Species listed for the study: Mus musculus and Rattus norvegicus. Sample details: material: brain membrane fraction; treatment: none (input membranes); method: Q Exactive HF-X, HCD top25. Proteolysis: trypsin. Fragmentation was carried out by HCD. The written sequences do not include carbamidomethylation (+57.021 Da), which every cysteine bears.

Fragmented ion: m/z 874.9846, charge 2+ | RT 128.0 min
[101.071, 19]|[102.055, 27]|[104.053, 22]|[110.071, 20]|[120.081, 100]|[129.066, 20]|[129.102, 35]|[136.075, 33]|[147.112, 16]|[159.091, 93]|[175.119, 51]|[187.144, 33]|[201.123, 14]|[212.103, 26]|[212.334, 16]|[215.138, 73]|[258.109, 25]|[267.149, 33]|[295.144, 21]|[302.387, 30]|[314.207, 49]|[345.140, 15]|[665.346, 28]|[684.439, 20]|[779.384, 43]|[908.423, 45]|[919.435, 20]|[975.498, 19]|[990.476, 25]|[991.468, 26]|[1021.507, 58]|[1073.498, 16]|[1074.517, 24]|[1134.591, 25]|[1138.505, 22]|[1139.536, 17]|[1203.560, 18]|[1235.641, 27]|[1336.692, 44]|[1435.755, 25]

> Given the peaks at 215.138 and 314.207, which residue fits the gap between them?
The gap equals 99.069 and corresponds to valine (V), which has a residue mass of 99.068.

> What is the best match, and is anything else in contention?
TLVVTTILENPYVMR (prob. 0.99)

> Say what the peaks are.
[(102.055, "immonium E"), (104.053, "immonium M"), (136.075, "immonium Y"), (175.119, "y1"), (187.144, "a2"), (201.123, "int VT"), (212.103, "int NP"), (215.138, "b2"), (314.207, "b3"), (665.346, "y5"), (779.384, "y6"), (908.423, "y7"), (1021.507, "y8"), (1134.591, "y9"), (1235.641, "y10"), (1336.692, "y11"), (1435.755, "y12")]

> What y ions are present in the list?
y1, y5, y6, y7, y8, y9, y10, y11 and y12.